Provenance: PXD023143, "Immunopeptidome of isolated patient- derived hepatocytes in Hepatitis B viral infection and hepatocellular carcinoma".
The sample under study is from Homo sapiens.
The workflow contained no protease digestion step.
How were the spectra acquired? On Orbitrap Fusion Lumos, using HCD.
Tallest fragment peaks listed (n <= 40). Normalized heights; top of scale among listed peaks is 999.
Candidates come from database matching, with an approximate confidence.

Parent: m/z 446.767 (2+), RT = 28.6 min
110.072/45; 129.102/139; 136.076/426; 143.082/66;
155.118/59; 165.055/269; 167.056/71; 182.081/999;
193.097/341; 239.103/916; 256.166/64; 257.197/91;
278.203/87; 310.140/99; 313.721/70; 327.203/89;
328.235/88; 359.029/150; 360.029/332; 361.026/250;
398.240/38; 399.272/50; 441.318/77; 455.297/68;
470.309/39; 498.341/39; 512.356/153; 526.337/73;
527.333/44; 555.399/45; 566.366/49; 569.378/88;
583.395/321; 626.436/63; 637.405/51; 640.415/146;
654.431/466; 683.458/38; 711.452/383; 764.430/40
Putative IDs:
  KKALAAAGY (high, 99%)
Elemental formula: C41H69N11O11; Cleavages seen: 8 of 8; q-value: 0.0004; Residues the ladder does not order: none
Peak identities:
y1: 182.081
y2: 239.103
b7: 654.431
imm. Y: 136.076
b8: 711.452
b6: 583.395
b5: 512.356
y3: 310.140
b2: 257.197
int. ALAA: 327.203
b3: 328.235
b4: 441.318
int. AA: 143.082
int. ALA: 256.166
a7: 626.436
b7-NH3: 637.405
b6-NH3: 566.366
a6: 555.399
y8: 764.430
a8: 683.458